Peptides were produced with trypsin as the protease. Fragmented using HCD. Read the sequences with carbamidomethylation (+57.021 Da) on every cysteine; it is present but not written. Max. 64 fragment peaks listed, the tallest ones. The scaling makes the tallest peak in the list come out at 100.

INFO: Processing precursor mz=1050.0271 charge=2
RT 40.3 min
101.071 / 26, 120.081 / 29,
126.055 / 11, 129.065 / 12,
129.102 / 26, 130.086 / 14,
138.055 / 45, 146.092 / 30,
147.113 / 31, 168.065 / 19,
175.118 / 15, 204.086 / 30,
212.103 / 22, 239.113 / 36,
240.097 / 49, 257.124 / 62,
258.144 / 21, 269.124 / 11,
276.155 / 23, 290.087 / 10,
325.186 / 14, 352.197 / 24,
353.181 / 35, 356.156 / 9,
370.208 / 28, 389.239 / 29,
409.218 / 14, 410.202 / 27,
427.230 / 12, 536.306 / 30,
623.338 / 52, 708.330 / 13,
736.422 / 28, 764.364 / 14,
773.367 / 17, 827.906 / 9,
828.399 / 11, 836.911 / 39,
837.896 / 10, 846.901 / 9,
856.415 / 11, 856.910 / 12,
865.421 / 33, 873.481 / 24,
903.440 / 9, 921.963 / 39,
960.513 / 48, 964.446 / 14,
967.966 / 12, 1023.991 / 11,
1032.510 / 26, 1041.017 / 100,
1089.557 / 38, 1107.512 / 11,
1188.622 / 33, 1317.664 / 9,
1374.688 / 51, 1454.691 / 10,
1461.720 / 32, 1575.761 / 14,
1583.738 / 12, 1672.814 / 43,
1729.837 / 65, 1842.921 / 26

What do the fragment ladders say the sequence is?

From precursor m/z 1050.0271 and charge 2+, the neutral mass comes to 2098.040 Da.

Start at 19.018 (water plus a proton) and follow the y series from the C-terminus:
y1 147.113: +128.095 = K
y2 276.155: +129.042 = E
y3 389.239: +113.084 = L/I
y4 536.306: +147.067 = F
y5 623.338: +87.032 = S
y6 736.422: +113.084 = L/I
y7 873.481: +137.059 = H
y8 960.513: +87.032 = S
y9 1089.557: +129.044 = E
y10 1188.622: +99.065 = V
y11 1317.664: +129.042 = E
y12 1374.688: +57.024 = G
y13 1461.720: +87.032 = S
y14 1575.761: +114.041 = N
y15 1672.814: +97.053 = P
y16 1729.837: +57.023 = G
y17 1842.921: +113.084 = L/I
How far from the last y ion to MH+? 256.13 = perhaps Q + Q

b-ion series, N-terminus onward, starting at 1.007 (a proton):
b2 257.124: +256.117 = perhaps Q + Q
b3 370.208: +113.084 = L/I
b4 427.230: +57.022 = G

These steps get as far as [256.117 Da]LGPNSGEVESHLSFLEK, leaving the gaps open. Any L could be I.

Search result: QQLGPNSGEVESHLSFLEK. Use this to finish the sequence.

256.117: QQ, 256.117 by calculation
Peptide mass: 2098.033 Da (calculated).

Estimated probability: 0.99
Fragment assignments: 101.071 [a1], 120.081 [imm F], 129.102 [y1-H2O], 130.086 [y1-NH3], 147.113 [y1], 212.103 [internal-PN], 239.113 [b2-H2O], 240.097 [b2-NH3], 257.124 [b2], 258.144 [y2-H2O], 269.124 [internal-GPN], 276.155 [y2], 352.197 [b3-H2O], 353.181 [b3-NH3], 356.156 [internal-GPNS], 370.208 [b3], 389.239 [y3], 409.218 [b4-H2O], 410.202 [b4-NH3], 427.230 [b4], 536.306 [y4], 623.338 [y5], 708.330 [b7-NH3], 736.422 [y6], 764.364 [b8-H2O], 773.367 [b15-H2O++], 827.906 [y15-H2O++], 828.399 [y15-NH3++], 836.911 [y15++], 846.901 [b16-H2O++], 856.415 [y16-H2O++], 856.910 [y16-NH3++], 865.421 [y16++], 873.481 [y7], 903.440 [b17-H2O++], 921.963 [y17++], 960.513 [y8], 967.966 [b18-H2O++], 1041.017 [p-H2O++], 1089.557 [y9], 1188.622 [y10], 1317.664 [y11], 1374.688 [y12], 1461.720 [y13], 1575.761 [y14], 1672.814 [y15], 1729.837 [y16], 1842.921 [y17]